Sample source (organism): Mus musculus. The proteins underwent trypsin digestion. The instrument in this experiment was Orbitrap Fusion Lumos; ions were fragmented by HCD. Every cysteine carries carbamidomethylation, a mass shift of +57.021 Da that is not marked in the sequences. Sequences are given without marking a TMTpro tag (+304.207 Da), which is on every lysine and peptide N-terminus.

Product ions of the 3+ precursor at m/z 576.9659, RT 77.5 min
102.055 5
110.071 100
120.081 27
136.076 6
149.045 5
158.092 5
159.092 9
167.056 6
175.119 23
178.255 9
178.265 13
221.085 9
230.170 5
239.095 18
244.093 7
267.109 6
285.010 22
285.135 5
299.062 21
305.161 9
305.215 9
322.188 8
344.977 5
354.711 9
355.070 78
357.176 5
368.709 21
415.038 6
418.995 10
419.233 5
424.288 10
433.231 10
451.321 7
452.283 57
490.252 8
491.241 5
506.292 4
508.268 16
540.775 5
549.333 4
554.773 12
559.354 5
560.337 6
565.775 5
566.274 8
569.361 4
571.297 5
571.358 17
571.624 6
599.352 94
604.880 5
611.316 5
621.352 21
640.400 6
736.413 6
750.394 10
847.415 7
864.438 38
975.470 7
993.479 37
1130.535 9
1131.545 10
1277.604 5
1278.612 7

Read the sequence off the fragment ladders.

With a charge of 3+, the precursor at m/z 576.9659 amounts to 1727.876 Da as a neutral molecule.

Beginning at water plus a proton (19.018), read the y ions from the C-terminus:
y1 175.119: +156.101 = R
y2 322.188: +147.069 = F
y3 508.268: +186.080 = W
y4 621.352: +113.084 = L/I
y5 750.394: +129.042 = E
y6 864.438: +114.044 = N
y7 993.479: +129.041 = E
y8 1130.535: +137.056 = H
y9 1277.604: +147.069 = F
Gap between the last y ion and the whole peptide (MH+): 451.28 = F with the terminal +304.21

b series, read from the N-terminus, starting from a proton (1.007):
b1 452.283: +451.276 = F with the terminal +304.21
b2 599.352: +147.069 = F
b3 736.413: +137.061 = H

Peptide matched to the spectrum: FFHENELWFR, computed mass 1727.874 Da. These steps cannot tell L from I.

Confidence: firm
Peak labels: 175.119 is y1 +R, 322.188 is y2 +F, 508.268 is y3 +W, 621.352 is y4 +L, 750.394 is y5 +E, 864.438 is y6 +N, 993.479 is y7 +E, 1130.535 is y8 +H, 565.775 is y8++, 1277.604 is y9 +F, 452.283 is b1 +F, 599.352 is b2 +F, 736.413 is b3 +H, 368.709 is b3++, 433.231 is b4++ +E, 490.252 is b5++ +N, 554.773 is b6++ +E, 611.316 is b7++ +L, 158.092 is y1-NH3, 305.161 is y2-NH3, 491.241 is y3-NH3, 847.415 is y6-NH3, 975.470 is y7-H2O, 424.288 is a1, 571.358 is a2, 571.297 is precursor-NH3+++, 244.093 is internal EN, 267.109 is internal HE, 285.135 is internal FH, 357.176 is internal NEL, 102.055 is imm. E, 110.071 is imm. H, 120.081 is imm. F, 159.092 is imm. W, 305.215 is intact tag, 1131.545 is y8 isotope, 1278.612 is y9 isotope